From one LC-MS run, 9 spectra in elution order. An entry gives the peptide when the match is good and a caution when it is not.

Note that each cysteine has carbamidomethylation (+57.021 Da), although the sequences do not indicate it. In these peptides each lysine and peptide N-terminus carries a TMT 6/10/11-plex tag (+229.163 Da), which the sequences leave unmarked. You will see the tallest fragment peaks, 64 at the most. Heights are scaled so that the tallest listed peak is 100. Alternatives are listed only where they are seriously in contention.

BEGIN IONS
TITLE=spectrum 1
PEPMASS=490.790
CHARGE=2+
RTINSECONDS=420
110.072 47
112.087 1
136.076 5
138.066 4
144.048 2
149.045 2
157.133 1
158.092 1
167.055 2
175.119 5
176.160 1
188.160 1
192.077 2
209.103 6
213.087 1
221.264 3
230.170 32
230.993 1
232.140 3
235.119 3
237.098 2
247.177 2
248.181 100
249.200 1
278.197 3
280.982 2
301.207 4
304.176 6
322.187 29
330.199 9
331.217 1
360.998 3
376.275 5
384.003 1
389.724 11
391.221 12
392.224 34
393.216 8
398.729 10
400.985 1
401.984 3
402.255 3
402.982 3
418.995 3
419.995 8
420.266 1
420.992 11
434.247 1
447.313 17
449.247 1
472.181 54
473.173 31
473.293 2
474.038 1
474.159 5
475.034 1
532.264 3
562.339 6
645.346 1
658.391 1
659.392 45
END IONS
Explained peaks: b5+ at 659.392 | tag ion at 230.170 | y2+ at 322.187 | y2-H2O+ at 304.176 | y1+ at 175.119 | y1-NH3+ at 158.092 | b1+ at 331.217 | imm. R-NH3 at 112.087
Proposed peptide: TGASIFR [75%]
Neutral mass: 979.565 Da

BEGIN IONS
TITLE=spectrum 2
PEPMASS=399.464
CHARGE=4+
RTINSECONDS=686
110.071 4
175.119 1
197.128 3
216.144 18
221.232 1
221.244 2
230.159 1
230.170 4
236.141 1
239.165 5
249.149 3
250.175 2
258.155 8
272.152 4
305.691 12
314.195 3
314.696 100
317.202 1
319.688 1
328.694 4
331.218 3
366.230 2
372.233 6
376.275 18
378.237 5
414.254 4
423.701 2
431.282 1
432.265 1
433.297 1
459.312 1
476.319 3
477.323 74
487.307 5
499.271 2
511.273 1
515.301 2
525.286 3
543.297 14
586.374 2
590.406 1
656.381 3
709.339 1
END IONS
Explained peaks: b3+ at 487.307 | tag ion at 230.170 | imm. H at 110.071 | b4+ at 586.374 | b1+ at 317.202 | y4+ at 511.273 | a3+ at 459.312 | y1+ at 175.119 | y6-CH4SO+ at 709.339
Proposed peptide: SLGVVHM[+15.9949]DHQAR [90%]
Mods: oxidation on M7 | Chemical formula: C64[13C]4H112N21[15N]O20S | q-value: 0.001 | Neutral mass: 1593.827 Da

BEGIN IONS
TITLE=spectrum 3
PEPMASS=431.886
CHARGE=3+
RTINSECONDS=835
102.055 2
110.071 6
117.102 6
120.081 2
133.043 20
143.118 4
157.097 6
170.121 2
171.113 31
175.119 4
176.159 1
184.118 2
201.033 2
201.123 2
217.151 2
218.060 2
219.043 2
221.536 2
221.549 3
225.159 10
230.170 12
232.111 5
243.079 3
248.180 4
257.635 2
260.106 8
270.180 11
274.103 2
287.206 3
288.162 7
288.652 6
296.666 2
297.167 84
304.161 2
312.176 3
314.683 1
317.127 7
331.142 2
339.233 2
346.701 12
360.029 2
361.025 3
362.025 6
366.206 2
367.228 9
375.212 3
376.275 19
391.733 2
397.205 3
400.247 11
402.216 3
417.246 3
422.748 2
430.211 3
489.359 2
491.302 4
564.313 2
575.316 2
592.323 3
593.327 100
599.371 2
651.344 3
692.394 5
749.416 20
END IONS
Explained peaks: tag ion at 230.170 | b1+ at 367.228 | imm. H at 110.071 | y1+ at 175.119 | y3+ at 417.246 | y5+ at 651.344 | a1+ at 339.233 | y4+ at 564.313 | imm. E at 102.055 | b2++ at 257.635 | imm. F at 120.081 | b1++ at 184.118 | y2+ at 304.161
Proposed peptide: HM[+15.9949]ESFIER [90%]
Mods: oxidation on M2 | Chemical formula: C53[13C]4H89N14[15N]O17S | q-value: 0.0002 | Neutral mass: 1292.636 Da

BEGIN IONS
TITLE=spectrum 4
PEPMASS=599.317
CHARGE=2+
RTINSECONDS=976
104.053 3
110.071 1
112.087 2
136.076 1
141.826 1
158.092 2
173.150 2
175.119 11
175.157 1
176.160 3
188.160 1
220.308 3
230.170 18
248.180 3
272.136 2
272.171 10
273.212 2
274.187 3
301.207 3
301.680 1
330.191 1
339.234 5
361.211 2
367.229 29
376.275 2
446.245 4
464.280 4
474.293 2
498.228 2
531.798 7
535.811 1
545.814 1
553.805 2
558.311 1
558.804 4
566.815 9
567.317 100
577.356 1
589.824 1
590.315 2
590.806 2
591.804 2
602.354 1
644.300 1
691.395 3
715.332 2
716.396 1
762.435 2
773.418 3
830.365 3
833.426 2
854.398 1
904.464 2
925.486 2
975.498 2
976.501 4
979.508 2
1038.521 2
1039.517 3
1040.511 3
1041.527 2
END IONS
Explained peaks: parent-CH4SO++ at 567.317 | tag ion at 230.170 | y1+ at 175.119 | b1+ at 301.207 | b4+ at 691.395 | imm. M at 104.053 | y1-NH3+ at 158.092 | parent-H2O++ at 590.315 | y2-NH3+ at 272.136 | b5+ at 762.435 | parent-NH3++ at 590.806 | a1+ at 273.212 | imm. R-NH3 at 112.087 | y7-CH4SO+ at 833.426 | b3+ at 577.356 | imm. Y at 136.076
Proposed peptide: AYLNAM[+15.9949]NR [90%]
Mods: oxidation on M6 | Chemical formula: C48[13C]4H85N14[15N]O15S | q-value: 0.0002 | Source protein: 2-isopropylmalate synthase (leuA, A0A6P1ZK87) | Neutral mass: 1196.619 Da

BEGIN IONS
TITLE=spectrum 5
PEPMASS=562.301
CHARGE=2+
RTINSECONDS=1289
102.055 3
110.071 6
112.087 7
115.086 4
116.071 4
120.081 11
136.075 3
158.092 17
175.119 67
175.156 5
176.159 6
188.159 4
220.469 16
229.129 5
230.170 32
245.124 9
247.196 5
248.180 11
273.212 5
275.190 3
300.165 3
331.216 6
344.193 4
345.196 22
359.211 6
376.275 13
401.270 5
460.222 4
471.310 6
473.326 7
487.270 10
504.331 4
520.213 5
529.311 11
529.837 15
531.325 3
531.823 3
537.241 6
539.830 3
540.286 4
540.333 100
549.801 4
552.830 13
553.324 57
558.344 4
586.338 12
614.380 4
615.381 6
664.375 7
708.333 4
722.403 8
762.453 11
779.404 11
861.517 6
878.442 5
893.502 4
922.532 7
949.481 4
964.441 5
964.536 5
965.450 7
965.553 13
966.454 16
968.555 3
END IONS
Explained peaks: y1+ at 175.119 | tag ion at 230.170 | b1+ at 345.196 | y1-NH3+ at 158.092 | imm. F at 120.081 | y7+ at 779.404 | imm. R-NH3 at 112.087 | y6+ at 664.375 | y2-NH3+ at 229.129 | b6+ at 878.442 | b4+ at 708.333 | b2+ at 460.222 | b7+ at 949.481 | y3-NH3+ at 300.165
Proposed peptide: DDFTVAAR [99%]
Mods: only the fixed ones | Chemical formula: C46[13C]4H79N12[15N]O16 | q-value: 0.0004 | Source protein: Amino acid ABC transporter substrate-binding protein (DQK91_17565, A0A6P1ZCS0) | Neutral mass: 1122.587 Da

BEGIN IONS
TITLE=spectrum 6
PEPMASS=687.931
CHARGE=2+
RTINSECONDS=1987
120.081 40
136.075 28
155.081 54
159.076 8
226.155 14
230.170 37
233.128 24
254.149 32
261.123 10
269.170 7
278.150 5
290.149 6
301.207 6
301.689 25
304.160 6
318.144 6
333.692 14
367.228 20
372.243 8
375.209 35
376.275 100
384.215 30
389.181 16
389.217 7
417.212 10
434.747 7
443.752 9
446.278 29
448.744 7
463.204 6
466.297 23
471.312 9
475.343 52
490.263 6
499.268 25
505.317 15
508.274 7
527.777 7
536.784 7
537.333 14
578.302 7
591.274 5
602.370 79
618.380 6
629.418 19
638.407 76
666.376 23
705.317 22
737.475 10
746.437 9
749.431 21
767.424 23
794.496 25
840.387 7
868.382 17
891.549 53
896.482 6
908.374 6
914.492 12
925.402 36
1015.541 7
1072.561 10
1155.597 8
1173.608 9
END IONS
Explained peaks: y1+ at 376.275 | y2+ at 475.343 | imm. F at 120.081 | tag ion at 230.170 | y4+ at 629.418 | b5+ at 746.437 | b3+ at 471.312 | b2+ at 372.243 | b1+ at 301.207 | b4+ at 618.380
Proposed peptide: AAVFQPGVK [99%]
Mods: only the fixed ones | Chemical formula: C59[13C]8H109N13[15N]2O15 | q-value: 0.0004 | Neutral mass: 1373.847 Da

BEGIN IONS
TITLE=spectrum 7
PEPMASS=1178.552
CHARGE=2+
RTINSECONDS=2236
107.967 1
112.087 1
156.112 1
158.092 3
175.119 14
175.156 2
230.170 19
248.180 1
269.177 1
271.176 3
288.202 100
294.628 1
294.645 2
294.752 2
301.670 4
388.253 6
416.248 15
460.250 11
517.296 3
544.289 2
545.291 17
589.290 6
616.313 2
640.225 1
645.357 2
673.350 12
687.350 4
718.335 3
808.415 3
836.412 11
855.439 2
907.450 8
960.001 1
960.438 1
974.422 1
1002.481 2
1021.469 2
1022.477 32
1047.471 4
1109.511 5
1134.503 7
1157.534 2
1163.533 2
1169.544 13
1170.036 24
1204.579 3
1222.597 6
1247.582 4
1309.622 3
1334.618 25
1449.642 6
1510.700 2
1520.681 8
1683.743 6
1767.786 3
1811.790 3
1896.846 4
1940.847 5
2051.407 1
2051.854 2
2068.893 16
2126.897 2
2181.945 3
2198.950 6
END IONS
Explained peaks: y2+ at 288.202 | b6+ at 1022.477 | y12+ at 1334.618 | parent-NH3++ at 1170.036 | tag ion at 230.170 | b2+ at 545.291 | b16+ at 2068.893 | b1+ at 416.248 | y1+ at 175.119 | parent-H2O++ at 1169.544 | b3+ at 673.350 | y4+ at 460.250 | b4+ at 836.412 | y14+ at 1520.681 | b5+ at 907.450 | y10+ at 1134.503 | b8+ at 1222.597 | y15+ at 1683.743 | a1+ at 388.253 | y5+ at 589.290 | y13+ at 1449.642 | b7+ at 1109.511 | y17+ at 1940.847 | b14+ at 1896.846 | y9+ at 1047.471 | y11+ at 1247.582 | a4+ at 808.415 | y2-NH3+ at 271.176 | b8-H2O+ at 1204.579 | a2+ at 517.296 | y16+ at 1811.790 | y1-NH3+ at 158.092 | b9+ at 1309.622 | b13+ at 1767.786 | y6+ at 718.335 | b16-NH3+ at 2051.854 | b11+ at 1510.700 | a3+ at 645.357 | imm. R-NH3 at 112.087 | y8+ at 960.438
Proposed peptide: WEQYADSLSSNQEEGDLR [99%]
Mods: only the fixed ones | Chemical formula: C97[13C]4H151N26[15N]O38 | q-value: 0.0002 | Source protein: Uncharacterized protein (DQK91_14595, A0A6P1ZHZ6) | Neutral mass: 2355.089 Da

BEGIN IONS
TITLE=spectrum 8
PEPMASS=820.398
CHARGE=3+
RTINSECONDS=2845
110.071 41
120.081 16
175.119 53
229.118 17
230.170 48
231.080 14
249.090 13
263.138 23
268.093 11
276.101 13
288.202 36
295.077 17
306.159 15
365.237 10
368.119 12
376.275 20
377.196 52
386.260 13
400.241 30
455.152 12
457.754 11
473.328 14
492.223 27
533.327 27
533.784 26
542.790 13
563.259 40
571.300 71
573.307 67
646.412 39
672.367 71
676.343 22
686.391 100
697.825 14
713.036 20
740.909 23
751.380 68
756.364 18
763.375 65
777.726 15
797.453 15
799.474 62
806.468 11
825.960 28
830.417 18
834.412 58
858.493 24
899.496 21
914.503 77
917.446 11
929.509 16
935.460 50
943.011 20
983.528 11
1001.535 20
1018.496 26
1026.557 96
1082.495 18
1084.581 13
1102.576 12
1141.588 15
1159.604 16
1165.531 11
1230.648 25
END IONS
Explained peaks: b4+ at 686.391 | b6+ at 914.503 | b3+ at 573.307 | y7+ at 763.375 | b5+ at 799.474 | y8+ at 834.412 | y1+ at 175.119 | y3+ at 377.196 | y9+ at 935.460 | tag ion at 230.170 | y5+ at 563.259 | y4+ at 492.223 | y10-CH4SO+ at 1018.496 | b10+ at 1230.648 | y6+ at 676.343 | b7+ at 1001.535 | y10+ at 1082.495 | int LD at 229.118 | int M[+15.9949]M[+15.9949] at 295.077 | b9+ at 1159.604 | b9-H2O+ at 1141.588 | y2+ at 306.159 | int M[+15.9949]T-H2O at 231.080 | int GAM[+15.9949] at 276.101 | int M[+15.9949]T at 249.090 | b8+ at 1102.576 | y11-CH4SO+ at 1165.531 | y9-H2O+ at 917.446 | b7-H2O+ at 983.528
Proposed peptide: DLDLIDSTGAM[+15.9949]M[+15.9949]TASLADAMR [99%]
Mods: oxidation on M11 and oxidation on M12 | Chemical formula: C97[13C]4H172N25[15N]O38S3 | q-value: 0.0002 | Source protein: Glycine betaine ABC transporter substrate-binding protein (DQK91_03140, A0A6P1ZJF1) | Neutral mass: 2458.172 Da

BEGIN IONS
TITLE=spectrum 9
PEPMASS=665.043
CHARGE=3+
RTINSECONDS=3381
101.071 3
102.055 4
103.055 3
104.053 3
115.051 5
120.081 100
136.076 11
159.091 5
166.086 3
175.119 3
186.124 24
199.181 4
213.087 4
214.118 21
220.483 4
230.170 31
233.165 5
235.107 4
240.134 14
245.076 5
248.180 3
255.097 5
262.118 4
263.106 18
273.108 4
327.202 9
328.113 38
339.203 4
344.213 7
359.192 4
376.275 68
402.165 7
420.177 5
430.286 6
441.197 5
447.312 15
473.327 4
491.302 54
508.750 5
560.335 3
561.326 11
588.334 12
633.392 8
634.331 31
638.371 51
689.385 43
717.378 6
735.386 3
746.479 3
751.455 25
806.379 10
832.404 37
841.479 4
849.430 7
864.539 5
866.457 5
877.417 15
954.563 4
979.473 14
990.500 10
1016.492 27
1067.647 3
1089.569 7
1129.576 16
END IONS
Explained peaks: imm. F at 120.081 | y1+ at 376.275 | y2+ at 491.302 | y3+ at 638.371 | b4+ at 689.385 | int PDD at 328.113 | tag ion at 230.170 | b7+ at 1016.492 | y4+ at 751.455 | b8+ at 1129.576 | b3+ at 561.326 | b2+ at 430.286 | int PDDL at 441.197 | y5+ at 864.539 | int PD at 213.087 | imm. M at 104.053 | imm. Q at 101.071
Proposed peptide: SLMQPDDLILFDK [99%]
Mods: only the fixed ones | Chemical formula: C85[13C]8H151N17[15N]2O26S | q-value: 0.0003 | Source protein: Pyridoxal phosphate-dependent aminotransferase family protein (DQK91_13205, A0A6P1ZG08) | Neutral mass: 1992.107 Da
Probably mixed in: GGPFEDFFNNFDK, 3+, precursor 664.67. Ions: b2+ at 344.213 | b4+ at 588.334 | b5+ at 717.378 | b6+ at 832.404 | y5+ at 866.457 | b7+ at 979.473

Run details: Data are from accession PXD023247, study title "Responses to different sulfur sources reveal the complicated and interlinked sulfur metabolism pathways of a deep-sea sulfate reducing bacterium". Sampled organism(s): Oceanidesulfovibrio marinus. Recorded for this sample: run type: fraction series; strain: CS1; material: cells. Proteolytic enzyme: trypsin. Instrument: Q Exactive Plus, HCD.